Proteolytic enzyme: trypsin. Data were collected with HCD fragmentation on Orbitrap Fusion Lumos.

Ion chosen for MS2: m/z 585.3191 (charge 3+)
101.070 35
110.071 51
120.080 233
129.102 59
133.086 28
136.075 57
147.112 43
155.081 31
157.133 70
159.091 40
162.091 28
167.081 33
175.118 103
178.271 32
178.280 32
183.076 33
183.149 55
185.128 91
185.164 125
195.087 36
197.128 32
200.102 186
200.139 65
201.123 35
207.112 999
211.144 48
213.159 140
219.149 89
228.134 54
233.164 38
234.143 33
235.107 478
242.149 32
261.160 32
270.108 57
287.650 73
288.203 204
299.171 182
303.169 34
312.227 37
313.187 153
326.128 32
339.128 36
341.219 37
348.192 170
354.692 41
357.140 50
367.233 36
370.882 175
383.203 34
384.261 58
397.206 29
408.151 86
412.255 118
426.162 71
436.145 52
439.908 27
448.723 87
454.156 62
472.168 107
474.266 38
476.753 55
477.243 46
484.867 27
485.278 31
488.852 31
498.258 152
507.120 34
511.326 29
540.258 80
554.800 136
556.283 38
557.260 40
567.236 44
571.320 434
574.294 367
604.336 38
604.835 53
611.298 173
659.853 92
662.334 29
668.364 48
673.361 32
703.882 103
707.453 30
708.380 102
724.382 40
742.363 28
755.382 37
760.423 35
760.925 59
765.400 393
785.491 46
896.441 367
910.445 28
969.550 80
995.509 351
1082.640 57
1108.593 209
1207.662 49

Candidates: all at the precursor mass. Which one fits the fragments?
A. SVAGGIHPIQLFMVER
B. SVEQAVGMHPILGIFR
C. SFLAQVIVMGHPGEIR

The peptide is SFLAQVIVMGHPGEIR (C).

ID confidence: 0.99
Labelled peaks:
ion	m/z
a2	207.112
b2	235.107
y5	571.320
y7	765.400
y8	896.441
y9	995.509
imm(F)	120.080
y10	1108.593
y2	288.203
int. AQ	200.102
int. AQV	299.171
b3	348.192
int. LAQ	313.187
y9^2+	498.258
int. VI	213.159
y10^2+	554.800
int. VI-CO	185.164
int. LAQV	412.255
y1	175.118
y13^2+	703.882
y6	708.380
y12-NH3^2+	659.853
int. LA	185.128
y8^2+	448.723
int. LA-CO	157.133
int. QV-CO	200.139
y14^2+ 13C	760.925
int. QV	228.134
y11^2+ 13C	604.835
imm(H)	110.071
y11	1207.662
y12^2+	668.364
y6^2+	354.692
int. FL-CO	233.164
y4	474.266
y11^2+	604.336
int. VIV	312.227
int. QVI	341.219
int. GH	195.087
imm(Q)	101.070
y14^2+	760.423
y7^2+	383.203
int. MGH	326.128
int. FL	261.160
int. PG	155.081
int. PGEI	397.206